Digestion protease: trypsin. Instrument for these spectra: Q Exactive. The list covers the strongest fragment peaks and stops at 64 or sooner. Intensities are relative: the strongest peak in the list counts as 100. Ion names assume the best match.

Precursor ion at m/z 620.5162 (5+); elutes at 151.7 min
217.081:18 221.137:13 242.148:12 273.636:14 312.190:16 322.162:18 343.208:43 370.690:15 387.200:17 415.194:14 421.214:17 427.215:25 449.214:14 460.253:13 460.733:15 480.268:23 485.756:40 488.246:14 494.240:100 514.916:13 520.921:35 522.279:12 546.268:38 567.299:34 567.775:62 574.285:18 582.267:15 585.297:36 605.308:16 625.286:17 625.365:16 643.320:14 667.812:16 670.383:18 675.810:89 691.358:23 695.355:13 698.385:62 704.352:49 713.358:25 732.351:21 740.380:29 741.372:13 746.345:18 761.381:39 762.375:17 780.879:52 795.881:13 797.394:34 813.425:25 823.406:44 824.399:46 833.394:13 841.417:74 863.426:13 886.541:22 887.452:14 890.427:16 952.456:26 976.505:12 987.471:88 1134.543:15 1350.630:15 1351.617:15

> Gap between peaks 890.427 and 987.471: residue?
Difference 97.044, in line with proline (P) (residue mass 97.053).

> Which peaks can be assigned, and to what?
y(3) +PAR at 343.208, y(4) +H at 480.268, y(5) +S at 567.299, y(6) +H at 704.352, y(7) +G at 761.381, y(8) +E at 890.427, y(9) +P at 987.471, y(9)++ at 494.240, y(10) +F at 1134.543, y(10)++ at 567.775, y(11)++ +D at 625.286, y(12) +T at 1350.630, y(12)++ at 675.810, y(13)++ +I at 732.351, y(14)++ +P at 780.879, y(14)+++ at 520.921, b(3) +YRE at 449.214, b(4) +P at 546.268, b(4)++ at 273.636, b(5) +P at 643.320, b(5)++ at 322.162, b(6) +P at 740.380, b(6)++ at 370.690, b(7) +T at 841.417, b(7)++ at 421.214, b(13)++ at 713.358, b(7)-H2O at 823.406, b(7)-NH3 at 824.399, b(8)-H2O++ at 460.733, a(7) at 813.425, internal-TD at 217.081, internal-PIT at 312.190, internal-PPGY at 415.194, internal-PITD at 427.215, internal-PGYIG at 488.246, internal-PITDF at 574.285

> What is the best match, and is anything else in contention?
{"YREPPPTPPGYIGIPITDFPEGHSHPAR": "confident, 99%"}

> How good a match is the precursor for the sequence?
The m/z should be 620.5155 in theory, so the error is +1.2 ppm.

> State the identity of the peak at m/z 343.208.
At m/z 343.208: y(3), corresponding to the last 3 residues (PAR), charge 1+.

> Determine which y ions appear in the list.
y3, y4, y5, y6, y7, y8, y9, y10, y11, y12, y13 and y14.

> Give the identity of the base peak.
m/z: 494.240 | Ion: y(9)++ | Description: the last 9 residues (PEGHSHPAR), charge 2+